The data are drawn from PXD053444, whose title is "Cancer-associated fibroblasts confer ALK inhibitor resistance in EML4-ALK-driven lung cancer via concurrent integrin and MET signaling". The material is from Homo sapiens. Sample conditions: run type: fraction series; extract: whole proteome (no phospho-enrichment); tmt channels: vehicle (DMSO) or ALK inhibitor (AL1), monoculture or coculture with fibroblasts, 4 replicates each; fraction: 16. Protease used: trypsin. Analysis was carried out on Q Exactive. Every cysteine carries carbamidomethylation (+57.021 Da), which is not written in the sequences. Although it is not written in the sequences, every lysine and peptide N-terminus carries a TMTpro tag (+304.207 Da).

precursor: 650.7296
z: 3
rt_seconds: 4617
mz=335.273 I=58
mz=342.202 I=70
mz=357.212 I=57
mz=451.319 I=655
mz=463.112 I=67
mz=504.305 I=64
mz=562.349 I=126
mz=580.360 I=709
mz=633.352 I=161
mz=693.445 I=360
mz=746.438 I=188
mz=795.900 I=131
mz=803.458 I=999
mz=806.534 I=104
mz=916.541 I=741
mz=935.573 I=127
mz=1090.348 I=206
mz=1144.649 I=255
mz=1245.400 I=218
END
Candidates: {"AQELGLVELLEK": "99%"}
Modifications: only the fixed ones
Elemental formula: C76[13C]14H154N16[15N]4O26
Matched intensity: 86%
Protein match: Ras GTPase-activating-like protein IQGAP3 (IQGAP3, Q86VI3)
Taxon: Homo sapiens
Precursor neutral mass: 1949.167 Da
Labelled peaks:
342.202  int(LVE)
451.319  y1
504.305  b2
562.349  y2-H2O
580.360  y2
633.352  b3
693.445  y3
746.438  b4
803.458  b5
806.534  y4
916.541  b6
935.573  y5
1144.649  b8